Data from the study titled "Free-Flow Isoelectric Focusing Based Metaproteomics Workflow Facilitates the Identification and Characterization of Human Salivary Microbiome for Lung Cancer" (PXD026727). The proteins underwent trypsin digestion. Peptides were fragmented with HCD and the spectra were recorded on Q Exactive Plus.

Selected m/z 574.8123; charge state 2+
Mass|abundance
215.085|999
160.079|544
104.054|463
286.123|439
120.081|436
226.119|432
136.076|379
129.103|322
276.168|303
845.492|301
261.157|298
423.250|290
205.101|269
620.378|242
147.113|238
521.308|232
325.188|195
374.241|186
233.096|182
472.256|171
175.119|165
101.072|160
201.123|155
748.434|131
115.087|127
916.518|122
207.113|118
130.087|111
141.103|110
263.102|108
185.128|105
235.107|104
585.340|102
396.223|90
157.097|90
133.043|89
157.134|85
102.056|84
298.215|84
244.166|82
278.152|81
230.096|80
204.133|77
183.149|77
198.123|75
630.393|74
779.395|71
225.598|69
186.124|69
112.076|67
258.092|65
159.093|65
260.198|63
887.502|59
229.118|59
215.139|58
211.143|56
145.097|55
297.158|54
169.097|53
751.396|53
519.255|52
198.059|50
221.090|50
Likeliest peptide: MTAPQVFIGGK - firm, 99%
PTMs: none; Molecular formula: C52H85N13O14S; Theoretical neutral mass: 1147.6060 Da; Error: +3.6 ppm; Matched intensity: 64%; Stretches of unproven order: M1-T2
Explained peaks:
y1: 147.113
y2: 204.133
y3: 261.157
y4: 374.241
y5: 521.308
y6: 620.378
y7: 748.434
y8: 845.492
y8^2+: 423.250
y9: 916.518
b2: 233.096
y1-H2O: 129.103
y1-NH3: 130.087
y2-H2O: 186.124
b2-H2O: 215.085
b3-H2O: 286.123
a2: 205.101
int AP-CO: 141.103
int AP: 169.097
int PQ-CO: 198.123
int PQ: 226.119
int APQ: 297.158
int PQV: 325.188
int APQV: 396.223
int PQVF: 472.256
int PQVFI: 585.340
immonium Q: 101.072
immonium M: 104.054
immonium F: 120.081